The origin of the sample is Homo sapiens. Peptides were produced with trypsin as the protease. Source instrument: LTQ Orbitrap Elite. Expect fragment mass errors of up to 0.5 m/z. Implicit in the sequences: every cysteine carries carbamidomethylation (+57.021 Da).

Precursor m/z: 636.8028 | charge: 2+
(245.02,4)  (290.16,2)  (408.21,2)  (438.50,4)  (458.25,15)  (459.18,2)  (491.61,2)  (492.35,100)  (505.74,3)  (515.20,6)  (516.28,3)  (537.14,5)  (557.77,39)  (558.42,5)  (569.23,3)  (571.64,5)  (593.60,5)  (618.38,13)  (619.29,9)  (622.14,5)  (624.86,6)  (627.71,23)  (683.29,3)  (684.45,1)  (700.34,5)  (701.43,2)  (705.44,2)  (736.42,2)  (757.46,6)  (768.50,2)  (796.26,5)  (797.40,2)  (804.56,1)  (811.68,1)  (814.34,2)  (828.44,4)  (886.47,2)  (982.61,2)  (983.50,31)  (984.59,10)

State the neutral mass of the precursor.
M = (m/z − 1.00728) × 2 = 1271.591 Da.

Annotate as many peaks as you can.
290.16 (b3) | 438.50 (y3) | 492.35 (y8++) | 557.77 (y9++) | 593.60 (y10++) | 627.71 (p-H2O++) | 683.29 (y5-NH3) | 684.45 (y5-NH3 M+1) | 700.34 (y5) | 701.43 (y5 M+1) | 736.42 (b7) | 757.46 (y6) | 886.47 (y7) | 983.50 (y8) | 984.59 (y8 M+1)

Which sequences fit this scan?
SAMPEGYVQER[Label:13C(6)] (confidence 99%)

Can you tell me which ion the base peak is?
The identity of the m/z 492.35 peak is y8++: the last 8 residues (PEGYVQER), charge 2+.

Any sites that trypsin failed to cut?
No site was missed.

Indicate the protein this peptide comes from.
Green fluorescent protein (GFP, P42212, Aequorea victoria), residues 86 to 96.